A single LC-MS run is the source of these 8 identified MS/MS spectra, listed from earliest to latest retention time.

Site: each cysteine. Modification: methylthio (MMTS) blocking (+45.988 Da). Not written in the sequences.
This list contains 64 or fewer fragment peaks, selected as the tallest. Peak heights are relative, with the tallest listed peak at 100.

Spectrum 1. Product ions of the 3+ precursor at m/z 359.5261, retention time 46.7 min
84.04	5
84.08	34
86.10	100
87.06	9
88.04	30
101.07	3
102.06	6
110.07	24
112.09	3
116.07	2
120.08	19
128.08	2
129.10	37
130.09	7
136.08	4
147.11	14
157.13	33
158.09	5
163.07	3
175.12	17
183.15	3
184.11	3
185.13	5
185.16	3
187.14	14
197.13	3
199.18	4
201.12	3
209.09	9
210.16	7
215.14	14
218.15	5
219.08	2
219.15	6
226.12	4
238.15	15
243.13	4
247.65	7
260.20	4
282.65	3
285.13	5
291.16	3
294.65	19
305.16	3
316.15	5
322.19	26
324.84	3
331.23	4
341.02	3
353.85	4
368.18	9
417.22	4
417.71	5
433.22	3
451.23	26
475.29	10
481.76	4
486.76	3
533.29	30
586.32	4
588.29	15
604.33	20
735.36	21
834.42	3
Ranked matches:
* NKVFHEFR - 99%
Peak annotations: {"imm. E-H2O": 84.04, "imm. K-NH3": 84.08, "a1": 87.06, "imm. E": 102.06, "imm. H": 110.07, "imm. R-NH3": 112.09, "imm. F": 120.08, "y1-NH3": 158.09, "y1": 175.12, "y3++": 226.12, "y4++": 294.65, "y2-NH3": 305.16, "y2": 322.19, "p-NH3+++": 353.85, "y5++": 368.18, "y6++": 417.71, "y3-H2O": 433.22, "y3": 451.23, "y7++": 481.76, "y4": 588.29, "y5": 735.36, "y6": 834.42}

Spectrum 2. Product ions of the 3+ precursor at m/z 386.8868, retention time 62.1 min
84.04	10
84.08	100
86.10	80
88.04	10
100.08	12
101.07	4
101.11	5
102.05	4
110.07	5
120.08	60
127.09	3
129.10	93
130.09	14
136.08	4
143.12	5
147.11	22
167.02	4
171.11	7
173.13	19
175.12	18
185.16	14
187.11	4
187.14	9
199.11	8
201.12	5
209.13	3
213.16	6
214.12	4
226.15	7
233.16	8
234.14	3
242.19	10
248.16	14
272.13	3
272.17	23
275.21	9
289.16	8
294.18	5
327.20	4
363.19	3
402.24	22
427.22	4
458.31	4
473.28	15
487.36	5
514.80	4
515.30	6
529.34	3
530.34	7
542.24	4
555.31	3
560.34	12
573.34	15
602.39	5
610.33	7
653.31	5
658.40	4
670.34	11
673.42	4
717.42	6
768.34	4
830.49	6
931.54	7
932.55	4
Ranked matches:
* TEKVDLALNR - 90%
Peak annotations: {"imm. E-H2O": 84.04, "imm. K-NH3": 84.08, "imm. L/I": 86.10, "imm. D": 88.04, "imm. K": 101.11, "imm. E": 102.05, "y1": 175.12, "y2-NH3": 272.13, "y2": 289.16, "y3": 402.24, "y4": 473.28}
Apparently also in the isolation window: KPTLDDVLKK (3+), giving y1 147.11, b2 226.15, y2 275.21, b3 327.20, y4 487.36, y5 602.39, b6 670.34, y6 717.42, y7 830.49

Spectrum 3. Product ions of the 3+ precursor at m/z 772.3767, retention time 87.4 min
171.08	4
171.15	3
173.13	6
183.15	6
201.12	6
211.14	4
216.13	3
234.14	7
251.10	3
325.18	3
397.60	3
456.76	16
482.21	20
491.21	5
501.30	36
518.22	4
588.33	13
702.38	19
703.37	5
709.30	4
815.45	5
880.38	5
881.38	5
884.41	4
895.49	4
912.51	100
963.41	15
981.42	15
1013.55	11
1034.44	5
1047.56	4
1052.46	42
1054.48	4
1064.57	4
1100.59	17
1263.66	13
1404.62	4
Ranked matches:
* KSSFGSDGNTAYSTPLNSPGLSK - 99%
Peak annotations: {"internal-LS-CO": 173.13, "internal-PL-CO": 183.15, "internal-LS": 201.12, "internal-PL": 211.14, "b2": 216.13, "y2": 234.14, "internal-YS": 251.10, "internal-PLN": 325.18, "y9++": 456.76, "b10-H2O++": 482.21, "b10++": 491.21, "y5": 501.30, "b11-NH3++": 518.22, "y6": 588.33, "y7": 702.38, "y8": 815.45, "b9": 880.38, "b9 isotope": 881.38, "y9-NH3": 895.49, "y9": 912.51, "b10-H2O": 963.41, "b10": 981.42, "y10": 1013.55, "b11-H2O": 1034.44, "b11": 1052.46, "y11": 1100.59, "y12": 1263.66}

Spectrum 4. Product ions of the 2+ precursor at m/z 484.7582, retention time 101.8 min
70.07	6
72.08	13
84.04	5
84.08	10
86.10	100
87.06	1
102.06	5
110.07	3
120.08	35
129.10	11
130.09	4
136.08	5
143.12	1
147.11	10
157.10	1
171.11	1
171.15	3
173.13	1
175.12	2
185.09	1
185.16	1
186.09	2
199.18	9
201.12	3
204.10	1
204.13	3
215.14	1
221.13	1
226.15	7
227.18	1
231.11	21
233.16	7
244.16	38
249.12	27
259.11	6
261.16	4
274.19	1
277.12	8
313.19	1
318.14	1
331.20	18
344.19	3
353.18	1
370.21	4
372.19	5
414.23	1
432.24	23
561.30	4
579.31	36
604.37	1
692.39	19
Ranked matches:
* EFLFTSPK - 99%
Peak annotations: {"imm. P": 70.07, "imm. E-H2O": 84.04, "imm. K-NH3": 84.08, "imm. L/I": 86.10, "a1": 102.06, "imm. F": 120.08, "y1-H2O": 129.10, "y1-NH3": 130.09, "y1": 147.11, "internal-SP-CO": 157.10, "internal-SP": 185.09, "y2-H2O": 226.15, "internal-FL-CO": 233.16, "y2": 244.16, "a2": 249.12, "b2-H2O": 259.11, "internal-FL": 261.16, "b2": 277.12, "y3-H2O": 313.19, "y3": 331.20, "b3-H2O": 372.19, "y4-H2O": 414.23, "y4": 432.24, "y5-H2O": 561.30, "y5": 579.31, "y6": 692.39}

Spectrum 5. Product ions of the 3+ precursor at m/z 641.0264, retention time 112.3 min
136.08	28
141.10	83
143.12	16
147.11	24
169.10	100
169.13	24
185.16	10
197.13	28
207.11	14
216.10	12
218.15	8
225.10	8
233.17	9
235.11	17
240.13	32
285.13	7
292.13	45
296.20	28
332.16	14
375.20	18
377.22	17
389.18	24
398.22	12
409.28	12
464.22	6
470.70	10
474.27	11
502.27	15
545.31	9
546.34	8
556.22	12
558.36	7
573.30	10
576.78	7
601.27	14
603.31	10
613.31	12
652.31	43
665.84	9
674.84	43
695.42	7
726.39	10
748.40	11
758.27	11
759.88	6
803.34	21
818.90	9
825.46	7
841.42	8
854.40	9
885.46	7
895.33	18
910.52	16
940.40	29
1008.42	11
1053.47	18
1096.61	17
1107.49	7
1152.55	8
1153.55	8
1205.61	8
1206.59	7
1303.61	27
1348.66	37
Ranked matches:
* LFHSQIVSVTNHLNALK - 90%
Peak annotations: {"y1": 147.11, "a2": 233.17, "b3": 398.22, "y5": 558.36, "b5": 613.31, "y6": 695.42, "b6": 726.39, "b7": 825.46, "y8": 910.52, "y10": 1096.61}

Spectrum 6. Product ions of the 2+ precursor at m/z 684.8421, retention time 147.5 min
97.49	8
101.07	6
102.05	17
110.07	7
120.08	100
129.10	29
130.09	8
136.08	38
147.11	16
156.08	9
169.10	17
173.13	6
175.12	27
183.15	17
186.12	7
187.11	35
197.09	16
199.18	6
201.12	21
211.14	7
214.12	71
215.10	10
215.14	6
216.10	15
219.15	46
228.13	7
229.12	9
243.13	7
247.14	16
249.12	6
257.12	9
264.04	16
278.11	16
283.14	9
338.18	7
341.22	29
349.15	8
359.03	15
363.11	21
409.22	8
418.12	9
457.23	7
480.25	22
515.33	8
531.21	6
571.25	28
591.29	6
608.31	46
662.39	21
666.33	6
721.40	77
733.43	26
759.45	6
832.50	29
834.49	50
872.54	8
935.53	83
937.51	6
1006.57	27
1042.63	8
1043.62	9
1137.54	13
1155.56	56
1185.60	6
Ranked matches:
* VNCATLLQAAYR - 99%
Peak annotations: {"imm. Q": 101.07, "imm. Y": 136.08, "y1": 175.12, "a2": 186.12, "b2-NH3": 197.09, "b2": 214.12, "internal-TL": 215.14, "internal-NC": 264.04, "y2": 338.18, "b3": 363.11, "y3": 409.22, "y4": 480.25, "y5-NH3": 591.29, "y5": 608.31, "y6": 721.40, "y7": 834.49, "y8": 935.53, "y9": 1006.57, "y10-H2O": 1137.54, "y10": 1155.56}

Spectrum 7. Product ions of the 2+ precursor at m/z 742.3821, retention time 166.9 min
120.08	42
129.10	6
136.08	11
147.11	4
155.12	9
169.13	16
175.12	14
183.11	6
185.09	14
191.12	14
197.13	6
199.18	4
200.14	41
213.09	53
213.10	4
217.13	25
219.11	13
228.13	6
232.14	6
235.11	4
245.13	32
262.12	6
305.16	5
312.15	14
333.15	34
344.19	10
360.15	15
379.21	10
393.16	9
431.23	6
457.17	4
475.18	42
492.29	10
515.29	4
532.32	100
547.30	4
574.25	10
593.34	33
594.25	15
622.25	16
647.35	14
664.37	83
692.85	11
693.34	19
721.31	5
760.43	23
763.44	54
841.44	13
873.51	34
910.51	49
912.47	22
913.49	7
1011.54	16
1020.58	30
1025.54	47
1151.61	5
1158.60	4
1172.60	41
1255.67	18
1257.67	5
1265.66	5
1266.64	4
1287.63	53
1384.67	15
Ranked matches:
* VPDFDFVATLFGR - 99%
Peak annotations: {"imm. F": 120.08, "a2": 169.13, "y1": 175.12, "internal-PD-CO": 185.09, "b2": 197.13, "internal-PD": 213.09, "y2": 232.14, "b3": 312.15, "internal-PDF": 360.15, "y3": 379.21, "internal-PDFD": 475.18, "y4": 492.29, "b5": 574.25, "y5": 593.34, "internal-PDFDF": 622.25, "y6-NH3": 647.35, "y6": 664.37, "y12++": 692.85, "b6": 721.31, "y7": 763.44, "y8": 910.51, "y9": 1025.54, "y10": 1172.60, "y11": 1287.63, "y12": 1384.67}
Apparently also in the isolation window: NLPFVAFFVEATK (2+), giving y1 147.11, b2 228.13, y5 547.30, y7 841.44, y8 912.47, y11 1255.67

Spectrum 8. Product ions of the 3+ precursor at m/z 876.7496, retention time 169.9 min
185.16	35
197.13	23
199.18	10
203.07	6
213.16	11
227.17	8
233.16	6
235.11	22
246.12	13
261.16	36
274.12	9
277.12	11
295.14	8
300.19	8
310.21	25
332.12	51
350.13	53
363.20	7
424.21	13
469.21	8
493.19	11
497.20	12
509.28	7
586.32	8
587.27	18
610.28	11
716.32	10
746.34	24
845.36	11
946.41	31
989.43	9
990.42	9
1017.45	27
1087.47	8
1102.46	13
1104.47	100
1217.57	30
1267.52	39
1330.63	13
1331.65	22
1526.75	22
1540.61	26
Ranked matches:
* DSFFLTDFEPVLISATEEYYNK - 99%
Peak annotations: {"internal-VL-CO": 185.16, "internal-PV": 197.13, "internal-LI-CO": 199.18, "b2": 203.07, "internal-VL": 213.16, "internal-LI": 227.17, "internal-SF": 235.11, "y2": 261.16, "internal-FE": 277.12, "internal-FF": 295.14, "internal-PVL": 310.21, "b3-H2O": 332.12, "b3": 350.13, "y3": 424.21, "a4": 469.21, "internal-TDFE": 493.19, "b4": 497.20, "y4": 587.27, "b5": 610.28, "y5": 716.32, "y6": 845.36, "y7": 946.41, "y8": 1017.45, "y9-NH3": 1087.47, "b9": 1102.46, "y9": 1104.47, "y10": 1217.57, "y11": 1330.63, "y13": 1526.75}

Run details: The analysed material came from Saccharomyces cerevisiae. Conditions of this sample: material: whole cell lysate, affinity pulldown eluate; medium: YPD; time: mid-exponential phase. Digested with trypsin. Instrument: Q Exactive.